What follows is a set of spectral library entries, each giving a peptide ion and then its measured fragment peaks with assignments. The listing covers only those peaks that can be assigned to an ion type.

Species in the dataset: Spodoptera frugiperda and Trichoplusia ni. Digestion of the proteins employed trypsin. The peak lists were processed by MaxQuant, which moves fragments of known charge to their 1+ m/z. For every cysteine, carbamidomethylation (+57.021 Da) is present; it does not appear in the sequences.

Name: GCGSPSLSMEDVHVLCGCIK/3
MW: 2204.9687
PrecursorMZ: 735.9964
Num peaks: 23
110.07 44 imm H
129.10 29 y1-H2O
130.09 24 y1-NH3
133.04 33 imm C(cam)
147.11 38 y1
157.10 21 internal SP-CO
167.08 28 internal SP-H2O
185.09 41 internal SP
190.06 32 a2
218.06 100 b2
260.20 19 y2
275.08 25 b3
477.25 23 y4
637.28 47 y5
750.36 77 y6
849.43 52 y7
986.49 82 y8
1085.56 34 y9
1200.59 28 y10
1329.63 28 y11
1547.70 62 y13
1747.82 26 y15
1844.87 43 y16
Match probability: 99%

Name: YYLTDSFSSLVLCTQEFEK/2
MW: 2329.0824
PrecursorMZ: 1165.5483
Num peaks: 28
120.08 14 imm F
129.10 10 y1-H2O
136.08 61 imm Y
147.11 10 y1
215.14 11 internal LT
217.08 12 internal TD
249.16 6 internal YL-CO
258.15 8 y2-H2O
277.15 8 internal YL
299.14 100 a2
304.11 6 internal TDS
327.13 69 b2
423.22 19 y3
440.22 9 b3
519.19 8 internal CTQE
534.26 6 y4-H2O
541.27 7 b4
552.27 11 y4
663.30 9 y5-NH3
680.32 10 y5
781.37 21 y6
941.40 35 y7
1054.49 44 y8
1153.56 30 y9
1266.64 14 y10
1353.67 15 y11
1440.70 24 y12
1674.80 9 y14
Match probability: 99%

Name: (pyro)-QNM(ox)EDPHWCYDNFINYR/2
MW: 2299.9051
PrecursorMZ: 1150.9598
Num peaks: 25
110.07 26 imm H
120.08 7 imm F
175.12 19 y1
207.12 33 internal PH-CO
235.12 83 internal PH
296.15 7 internal HW-CO
324.15 8 internal HW
338.18 8 y2
373.12 10 b3
421.20 9 internal PHW
435.20 7 y3-NH3
452.23 18 y3
565.31 10 y4
712.38 9 y5
787.30 14 b7-CH4SO
823.30 9 a7
826.42 48 y6
851.30 11 b7
859.32 8 internal PHWCYD
941.45 15 y7
1104.51 27 y8
1264.54 77 y9
1450.62 100 y10
1587.68 29 y11
1684.73 73 y12
Match probability: 99%

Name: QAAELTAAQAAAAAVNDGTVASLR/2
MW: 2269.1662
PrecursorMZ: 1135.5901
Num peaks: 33
175.12 25 y1
200.10 25 b2
201.09 21 internal AE
254.11 14 b3-NH3
271.14 22 b3
272.12 12 internal AAE
314.17 10 internal AEL
375.24 13 y3
382.17 18 b4-H2O
383.15 21 b4-NH3
385.21 10 internal AAEL
400.18 21 b4
446.27 14 y4
496.24 15 b5-NH3
513.27 10 b5
597.29 13 b6-NH3
667.34 16 b7-H2O
703.41 100 y7
738.37 21 b8-H2O
756.39 10 b8
932.48 30 y9
938.46 11 b10-NH3
1031.54 28 y10
1102.59 49 y11
1173.62 55 y12
1244.66 56 y13
1315.70 70 y14
1386.73 67 y15
1497.77 16 y16-NH3
1514.79 40 y16
1585.83 51 y17
1656.87 27 y18
1757.92 22 y19
Match probability: 99%

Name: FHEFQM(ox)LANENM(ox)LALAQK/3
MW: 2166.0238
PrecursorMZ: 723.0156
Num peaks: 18
110.07 33 imm H
120.08 58 imm F
129.10 52 y1-H2O
130.09 32 y1-NH3
147.11 59 y1
185.13 16 internal LA
257.16 15 y2-H2O
258.15 30 y2-NH3
275.17 17 y2
285.13 65 b2
346.21 43 y3
414.18 32 b3
459.29 36 y4
530.33 36 y5
643.41 25 y6
689.30 85 b5
836.34 100 b6
949.43 23 b7
Match probability: 99%